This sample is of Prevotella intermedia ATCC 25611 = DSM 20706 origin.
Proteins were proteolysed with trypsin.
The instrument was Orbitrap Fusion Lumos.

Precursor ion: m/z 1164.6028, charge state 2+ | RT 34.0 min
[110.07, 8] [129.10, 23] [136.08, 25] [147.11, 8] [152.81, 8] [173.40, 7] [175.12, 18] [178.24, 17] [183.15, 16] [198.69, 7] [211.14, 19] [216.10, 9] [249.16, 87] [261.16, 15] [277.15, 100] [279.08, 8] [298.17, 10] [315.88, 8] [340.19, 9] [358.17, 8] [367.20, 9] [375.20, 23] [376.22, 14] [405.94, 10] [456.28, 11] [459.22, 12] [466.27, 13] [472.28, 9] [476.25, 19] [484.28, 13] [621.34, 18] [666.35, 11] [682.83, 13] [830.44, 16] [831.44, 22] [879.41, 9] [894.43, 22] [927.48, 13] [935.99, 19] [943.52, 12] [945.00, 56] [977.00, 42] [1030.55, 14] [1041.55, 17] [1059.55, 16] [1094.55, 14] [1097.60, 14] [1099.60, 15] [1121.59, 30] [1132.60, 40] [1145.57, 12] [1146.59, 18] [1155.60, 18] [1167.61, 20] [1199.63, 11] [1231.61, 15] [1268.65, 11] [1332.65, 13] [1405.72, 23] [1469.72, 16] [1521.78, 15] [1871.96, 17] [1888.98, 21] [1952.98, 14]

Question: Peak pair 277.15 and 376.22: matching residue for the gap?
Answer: A residue mass of 99.07, that of valine (V), matches the observed gap of 99.07.

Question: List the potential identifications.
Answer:
- YLVPLSSVHTHSIGTM[Oxidation]LTNNK	very strong

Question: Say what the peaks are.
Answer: 110.07: imm. H, 129.10: y_1-H2O+, 136.08: imm. Y, 147.11: y_1+, 183.15: int. PL-CO, 211.14: int. PL, 216.10: int. TN, 249.16: a_2+, 261.16: y_2+, 277.15: b_2+, 298.17: int. PLS, 358.17: y_3-NH3+, 375.20: y_3+, 376.22: b_3+, 459.22: y_4-NH3+, 476.25: y_4+, 484.28: int. PLSSV, 621.34: int. PLSSVH, 830.44: y_8-CH4SO+, 894.43: y_8+, 943.52: y_9-CH4SO+, 945.00: y_18-CH4SO++, 977.00: y_18++, 1030.55: y_10-CH4SO+, 1094.55: y_10+, 1097.60: b_10+, 1132.60: precursor-CH4SO++, 1155.60: precursor-H2O++, 1167.61: y_11-CH4SO+, 1231.61: y_11+, 1268.65: y_12-CH4SO+, 1332.65: y_12+, 1405.72: y_13-CH4SO+, 1469.72: y_13+, 1888.98: y_18-CH4SO+, 1952.98: y_18+

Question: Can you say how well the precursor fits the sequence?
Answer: We calculate m/z 1164.6045, so the error is -1.4 ppm.

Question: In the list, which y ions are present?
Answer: y1, y2, y3, y4, y8, y10, y11, y12, y13 and y18.

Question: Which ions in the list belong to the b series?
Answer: b2, b3 and b10.

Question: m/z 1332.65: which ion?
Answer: The identity of the m/z 1332.65 peak is y_12+: the last 12 residues (THSIGTMLTNNK), charge 1+.